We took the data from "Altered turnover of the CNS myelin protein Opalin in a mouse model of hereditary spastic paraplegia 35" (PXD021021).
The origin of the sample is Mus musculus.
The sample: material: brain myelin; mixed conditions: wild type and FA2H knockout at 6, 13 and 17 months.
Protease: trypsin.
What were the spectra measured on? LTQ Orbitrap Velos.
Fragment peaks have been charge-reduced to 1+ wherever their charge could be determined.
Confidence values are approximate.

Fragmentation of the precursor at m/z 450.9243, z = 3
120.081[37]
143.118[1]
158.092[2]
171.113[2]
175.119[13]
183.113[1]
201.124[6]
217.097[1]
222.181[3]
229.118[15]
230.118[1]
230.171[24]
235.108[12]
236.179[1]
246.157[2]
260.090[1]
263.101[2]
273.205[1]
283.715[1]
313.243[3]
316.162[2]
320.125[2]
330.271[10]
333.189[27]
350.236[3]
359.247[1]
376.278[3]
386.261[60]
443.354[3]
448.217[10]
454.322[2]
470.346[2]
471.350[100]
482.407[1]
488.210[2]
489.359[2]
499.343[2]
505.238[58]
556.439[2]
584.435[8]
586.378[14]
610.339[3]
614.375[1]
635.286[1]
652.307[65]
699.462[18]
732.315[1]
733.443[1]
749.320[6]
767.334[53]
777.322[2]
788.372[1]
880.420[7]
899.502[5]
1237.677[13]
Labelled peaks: 175.119 y1; 246.157 y2; 333.189 y3; 448.217 y4; 505.238 y5; 652.307 y6; 767.334 y7; 880.420 y8; 1237.677 y9; 471.350 b2; 236.179 b2++; 584.435 b3; 699.462 b4; 350.236 b4++; 158.092 y1-NH3; 316.162 y3-NH3; 488.210 y5-NH3; 635.286 y6-NH3; 749.320 y7-H2O; 610.339 y9-H2O++; 454.322 b2-NH3; 283.715 b3-H2O++; 443.354 a2; 556.439 a3; 201.124 int ID-CO; 229.118 int ID; 235.108 int DF-CO; 260.090 int GDS; 263.101 int DF; 320.125 int DFG; 586.378 int K[TMT6plex]ID; 733.443 int K[TMT6plex]IDF; 120.081 imm(F); 230.171 tag ion
Candidates, best first:
1) LK[TMT6plex]IDFGDSAR (prob. 99%)
Calculated monoisotopic mass: 1349.7506 Da; Precursor error: +0.3 ppm; Protein match: Guanine nucleotide-binding protein G(i) subunit alpha-1 (Gnai1, B2RSH2); Taxon: Mus musculus; Observed mass: 1349.751 Da; Order not shown by the fragments: none